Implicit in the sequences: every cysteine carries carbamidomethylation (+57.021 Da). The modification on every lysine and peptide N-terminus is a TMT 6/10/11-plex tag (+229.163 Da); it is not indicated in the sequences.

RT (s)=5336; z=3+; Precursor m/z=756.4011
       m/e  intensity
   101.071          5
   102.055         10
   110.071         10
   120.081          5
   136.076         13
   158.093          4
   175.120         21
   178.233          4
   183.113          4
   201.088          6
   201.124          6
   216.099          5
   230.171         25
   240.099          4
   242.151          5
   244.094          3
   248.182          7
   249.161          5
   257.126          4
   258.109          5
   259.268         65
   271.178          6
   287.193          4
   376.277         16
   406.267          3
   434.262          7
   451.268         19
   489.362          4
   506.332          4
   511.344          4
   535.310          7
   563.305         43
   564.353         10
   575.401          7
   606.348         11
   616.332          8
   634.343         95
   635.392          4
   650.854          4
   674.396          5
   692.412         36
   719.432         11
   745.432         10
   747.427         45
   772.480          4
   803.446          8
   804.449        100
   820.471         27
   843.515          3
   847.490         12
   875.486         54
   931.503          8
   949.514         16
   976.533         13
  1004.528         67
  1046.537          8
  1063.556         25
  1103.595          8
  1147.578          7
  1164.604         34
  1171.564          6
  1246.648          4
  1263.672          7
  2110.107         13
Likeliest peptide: GFEALGAEVTNEQGAIYLR (near certain, 99%)
PTMs: only the fixed ones
Chemical formula: C98[13C]4H160N25[15N]O32
Precursor mass error: +0.8 ppm
Intensity explained: 83%
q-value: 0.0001
Interpreted peaks: 175.12 y1 | 451.27 y3 | 564.35 y4 | 635.39 y5 | 692.41 y6 | 820.47 y7 | 949.51 y8 | 1063.56 y9 | 1164.60 y10 | 1263.67 y11 | 287.19 b1 | 434.26 b2 | 563.31 b3 | 634.34 b4 | 747.43 b5 | 804.45 b6 | 875.49 b7 | 1004.53 b8 | 1103.60 b9 | 158.09 y1-NH3 | 271.18 y2-NH3 | 803.45 y7-NH3 | 931.50 y8-H2O | 1046.54 y9-NH3 | 1147.58 y10-NH3 | 1246.65 y11-NH3 | 616.33 b4-H2O | 406.27 a2 | 535.31 a3 | 606.35 a4 | 719.43 a5 | 847.49 a7 | 976.53 a8 | 183.11 VT-H2O internal | 201.09 EA internal | 201.12 VT internal | 216.10 TN internal | 240.10 EQ-H2O internal | 242.15 ALG internal | 244.09 NE internal | 257.13 QGA internal | 258.11 EQ internal | 101.07 imm Q | 102.06 imm E | 120.08 imm F | 136.08 imm Y | 230.17 cleaved tag

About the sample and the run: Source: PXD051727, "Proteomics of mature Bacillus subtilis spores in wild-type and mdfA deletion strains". Species sampled: Bacillus subtilis PY79. Sample details: strain: PY79; material: mature spores; extract: high pH reversed-phase peptide fraction; fraction: 3. Enzyme: trypsin. MS/MS acquired on Orbitrap Fusion.